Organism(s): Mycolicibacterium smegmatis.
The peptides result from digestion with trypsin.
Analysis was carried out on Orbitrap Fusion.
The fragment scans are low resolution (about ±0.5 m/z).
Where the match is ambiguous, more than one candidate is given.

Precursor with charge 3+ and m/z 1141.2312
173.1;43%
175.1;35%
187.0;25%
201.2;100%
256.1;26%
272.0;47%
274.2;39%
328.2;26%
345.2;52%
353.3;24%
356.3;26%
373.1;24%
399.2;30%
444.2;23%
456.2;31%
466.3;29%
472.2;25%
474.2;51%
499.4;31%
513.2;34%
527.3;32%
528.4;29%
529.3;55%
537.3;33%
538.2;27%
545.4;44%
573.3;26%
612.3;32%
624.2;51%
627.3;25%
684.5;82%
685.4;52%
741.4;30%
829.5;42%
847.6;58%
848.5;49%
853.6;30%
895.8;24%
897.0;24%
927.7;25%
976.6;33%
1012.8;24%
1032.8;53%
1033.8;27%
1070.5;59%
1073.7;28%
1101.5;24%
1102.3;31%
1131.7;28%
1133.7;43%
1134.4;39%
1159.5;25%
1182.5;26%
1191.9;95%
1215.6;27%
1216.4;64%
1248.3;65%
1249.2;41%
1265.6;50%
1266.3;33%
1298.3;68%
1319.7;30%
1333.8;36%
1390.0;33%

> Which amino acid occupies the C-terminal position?
That is arginine (R).

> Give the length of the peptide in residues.
34 residues.

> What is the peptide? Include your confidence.
1. AEASDVANAVLDGADAVM(ox)LSGETSVGKYPLEAVR [0.98]

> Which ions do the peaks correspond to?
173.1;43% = a2
175.1;35% = y1
187.0;25% = none
201.2;100% = b2
256.1;26% = y2-H2O
272.0;47% = b3
274.2;39% = y2
328.2;26% = y3-NH3
345.2;52% = y3
353.3;24% = none
356.3;26% = none
373.1;24% = none
399.2;30% = none
444.2;23% = none
456.2;31% = none
466.3;29% = none
472.2;25% = none
474.2;51% = y4 or b5
499.4;31% = none
513.2;34% = none
527.3;32% = none
528.4;29% = none
529.3;55% = none
537.3;33% = none
538.2;27% = none
545.4;44% = none
573.3;26% = b6
612.3;32% = none
624.2;51% = none
627.3;25% = none
684.5;82% = y6
685.4;52% = none
741.4;30% = b8-NH3
829.5;42% = b9
847.6;58% = y7
848.5;49% = none
853.6;30% = y16++
895.8;24% = none
897.0;24% = none
927.7;25% = none
976.6;33% = y18++
1012.8;24% = none
1032.8;53% = y9
1033.8;27% = y9 13C
1070.5;59% = none
1073.7;28% = none
1101.5;24% = none
1102.3;31% = none
1131.7;28% = y10
1133.7;43% = y22++
1134.4;39% = none
1159.5;25% = none
1182.5;26% = none
1191.9;95% = none
1215.6;27% = none
1216.4;64% = none
1248.3;65% = none
1249.2;41% = none
1265.6;50% = none
1266.3;33% = none
1298.3;68% = none
1319.7;30% = y12
1333.8;36% = none
1390.0;33% = y27++

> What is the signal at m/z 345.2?
The signal at m/z 345.2 corresponds to y3, namely the last 3 residues (AVR), charge 1+.